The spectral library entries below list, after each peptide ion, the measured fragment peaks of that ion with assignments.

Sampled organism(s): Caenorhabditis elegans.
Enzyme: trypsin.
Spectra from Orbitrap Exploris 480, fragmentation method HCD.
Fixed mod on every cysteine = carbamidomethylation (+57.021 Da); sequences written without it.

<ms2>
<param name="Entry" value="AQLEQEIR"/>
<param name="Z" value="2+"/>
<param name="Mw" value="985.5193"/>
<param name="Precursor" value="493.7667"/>
<mz_array>787.426 200.102 674.342 183.075 545.300 288.202 129.101 898.455 175.117 484.727 604.327 471.210 147.113 166.049 476.237 732.384 840.358 130.086 313.185 120.081 964.478 242.149 812.359 476.745 762.371 462.700 858.373 528.277 449.250 143.081 449.742 946.472 715.362 429.682 417.244 215.138 845.467 449.183 491.242 136.075 173.128 407.161 234.146 146.574 143.117 813.342 343.745 406.688 770.426 357.170 706.886 364.122 532.142 262.803 251.347</mz_array>
<intensity_array>100 64 40 28 22 17 17 16 14 14 11 9 9 7 7 7 7 6 6 6 5 5 5 5 5 5 4 4 4 4 4 4 4 4 4 4 4 4 4 4 4 4 4 3 3 3 3 3 3 3 3 3 3 2 2</intensity_array>
<assignment>"y6" "b2" "y5" "b2-NH3" "y4" "y2" "" "y7-NH3" "y1" "" "" "" "" "" "" "" "" "" "b3" "" "" "int. QL" "" "" "" "" "" "y4-NH3" "" "" "" "" "" "" "y3" "" "" "" "" "" "" "" "" "" "" "" "" "" "" "" "" "" "" "" ""</assignment>
</ms2>
Est. probability: 0.99

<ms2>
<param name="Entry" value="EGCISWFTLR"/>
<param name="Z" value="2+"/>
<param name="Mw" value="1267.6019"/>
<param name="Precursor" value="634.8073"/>
<mz_array>187.143 809.425 603.372 329.089 722.395 897.462 922.508 147.112 536.317 347.100 784.379 1010.547 133.043 374.119 175.118 215.137 260.196 130.085 697.296 245.076 129.101 136.075 1213.704 866.523 969.585 865.524 389.250 246.126 1123.632 946.554 133.085 1142.661 256.092 646.359 747.376 843.443 968.575 759.445 991.507 120.080 201.122 833.460 169.060 729.468 529.202 217.080 645.363 758.448 982.558 183.148 616.382 615.382 249.159 728.458 186.087 373.278 979.613 185.127 459.148 301.094 574.332 217.132 607.363 1059.637</mz_array>
<intensity_array>100 92 46 45 36 30 30 27 25 24 21 21 20 20 18 16 15 15 15 13 13 13 13 12 12 11 11 11 10 10 9 9 9 9 9 9 9 8 8 8 8 8 8 7 7 7 7 7 7 6 6 6 6 6 6 6 6 6 6 6 5 5 5 5</intensity_array>
<assignment>"" "y6" "" "b3-H2O" "y5" "" "y7" "" "y4" "b3" "" "" "imm. C(cam)" "" "y1" "" "" "" "" "" "" "" "" "" "" "" "y3" "" "" "" "" "" "" "" "" "" "" "" "" "imm. F" "" "" "b2-H2O" "" "b5-H2O" "" "" "" "" "" "" "" "" "" "" "" "" "" "" "" "" "" "" ""</assignment>
</ms2>
Est. probability: 0.99

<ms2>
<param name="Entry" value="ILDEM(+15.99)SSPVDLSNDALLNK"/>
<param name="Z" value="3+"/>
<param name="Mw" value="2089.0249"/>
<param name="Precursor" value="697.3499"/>
<mz_array>874.457 312.154 261.154 1103.510 787.427 1102.567 774.330 199.179 374.237 169.133 792.339 129.102 201.123 558.359 673.382 227.174 147.112 487.323 987.538 387.666 756.322 392.111 378.662 618.275 988.519 1085.531 226.118 317.108 505.194 857.435 687.299 661.247 197.128 705.314 301.114 202.081 729.336 399.184 501.226 1298.683 229.118 388.149 548.162 244.128 235.074 130.085 342.201 309.643 649.846 120.080 483.215 1299.712 244.163 711.346 373.671 643.231 436.196 1105.482 425.237 679.254 757.316 530.151 614.346 471.247</mz_array>
<intensity_array>100 68 59 57 54 54 50 45 40 39 37 37 32 30 28 26 25 24 23 23 20 20 19 18 17 16 14 14 13 13 13 12 12 12 12 11 11 11 11 11 10 10 10 10 10 9 9 9 9 8 8 8 8 7 7 7 7 7 7 7 7 7 6 6</intensity_array>
<assignment>"y8" "int. PVD" "y2" "" "y7" "y10" "b7-H2O" "a2" "y3" "int. PV-CO" "b7" "y1-H2O" "int. LS" "y5" "y6" "b2" "y1" "y4" "y9" "" "" "int. DEM(+15.99)" "" "b5" "" "y10-NH3" "" "int. SND" "int. LDEM(+15.99)" "y8-NH3" "b6-H2O" "" "int. PV" "b6" "int. NDA" "int. SN" "" "int. SPVD" "" "y12" "int. LD" "" "" "y2-NH3" "int. M(+15.99)S" "y1-NH3" "b3" "" "y12++" "" "" "" "y4++" "" "" "" "" "" "int. PVDL" "" "" "" "" "b4"</assignment>
</ms2>
Est. probability: 0.99

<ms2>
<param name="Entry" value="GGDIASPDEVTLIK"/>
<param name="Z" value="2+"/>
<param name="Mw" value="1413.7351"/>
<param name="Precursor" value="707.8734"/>
<mz_array>914.513 1001.550 1072.584 230.076 315.165 301.114 654.896 593.321 201.122 386.202 474.329 129.102 414.198 343.162 147.113 317.106 130.085 457.759 501.224 185.127 637.320 441.196 473.228 369.175 260.196 1054.575 573.391 768.419 655.344 341.183 143.117 1154.687 370.139 155.081 373.283 226.118 855.426 742.368 1188.635 342.128 197.266 120.080 172.507 403.959</mz_array>
<intensity_array>100 97 91 59 51 32 31 28 25 21 19 19 18 17 16 14 14 14 14 14 13 12 12 12 11 11 11 10 10 10 10 10 10 9 9 9 9 9 9 9 8 8 8 8</intensity_array>
<assignment>"y8" "y9" "y10" "b3" "a4" "" "" "" "int. VT" "a5" "y4" "y1-H2O" "b5" "b4" "y1" "" "y1-NH3" "y8++" "b6" "int. IA" "" "int. PDEV" "" "" "y2" "y10-H2O" "y5" "" "" "" "" "" "" "" "y3" "" "" "" "" "int. PDE" "" "" "" ""</assignment>
</ms2>
Est. probability: 0.99